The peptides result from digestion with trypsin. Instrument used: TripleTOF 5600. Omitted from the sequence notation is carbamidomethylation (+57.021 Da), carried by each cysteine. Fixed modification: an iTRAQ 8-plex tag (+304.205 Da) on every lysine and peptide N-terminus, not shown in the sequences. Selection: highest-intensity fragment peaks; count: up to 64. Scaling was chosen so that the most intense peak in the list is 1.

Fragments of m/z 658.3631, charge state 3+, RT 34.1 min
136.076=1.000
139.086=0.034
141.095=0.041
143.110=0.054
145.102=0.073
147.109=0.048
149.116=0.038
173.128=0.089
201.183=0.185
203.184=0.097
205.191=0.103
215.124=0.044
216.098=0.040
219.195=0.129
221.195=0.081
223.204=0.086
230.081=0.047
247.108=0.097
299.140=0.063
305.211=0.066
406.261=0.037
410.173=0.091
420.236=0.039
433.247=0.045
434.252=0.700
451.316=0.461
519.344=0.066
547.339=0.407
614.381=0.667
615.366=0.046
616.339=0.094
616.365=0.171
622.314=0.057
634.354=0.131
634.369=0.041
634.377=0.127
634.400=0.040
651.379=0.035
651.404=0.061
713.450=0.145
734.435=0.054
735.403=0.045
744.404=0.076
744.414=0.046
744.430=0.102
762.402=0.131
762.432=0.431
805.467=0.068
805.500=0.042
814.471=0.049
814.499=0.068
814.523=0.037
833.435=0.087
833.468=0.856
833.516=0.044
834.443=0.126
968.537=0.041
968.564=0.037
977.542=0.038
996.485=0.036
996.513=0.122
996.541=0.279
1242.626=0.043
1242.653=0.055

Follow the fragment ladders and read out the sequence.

Precursor m/z = 658.3631, charge = 3+, neutral mass = 1972.067 Da.

Here is the y series, read from the C-terminus and starting from water plus a proton (19.018):
y1 451.316: +432.298 = K(+304.21)
y2 614.381: +163.065 = Y
y3 713.450: +99.069 = V
y4 814.499: +101.049 = T
From the last y ion up to MH+: 1158.58 = a gap, left open

Starting from a proton (1.007), the b series reads from the N-terminus:
b1 434.252: +433.245 = E with the terminal +304.21
b2 547.339: +113.087 = L/I
b3 634.369: +87.030 = S
b4 762.432: +128.063 = Q
b5 833.468: +71.036 = A
b6 996.541: +163.073 = Y

The complement of y 814.499 lies 163.04 from b 996.541: Y

The matched sequence, EISQAYYTVYK, has a theoretical mass of 1972.077 Da. The ladders do not distinguish L from I.

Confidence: firm, 99%
Fragment annotation:
Y immonium: 136.076
b5: 833.468
b1: 434.252
y2: 614.381
y1: 451.316
b4: 762.432
b2: 547.339
b6: 996.541
b3-H2O: 616.365
y3: 713.450
y4: 814.499
a5: 805.467
whole tag: 305.211
a2: 519.344
a4: 734.435
b4-H2O: 744.414
b8-H2O: 1242.626
a6: 968.537
b3: 634.369
SQ internal: 216.098
a1: 406.261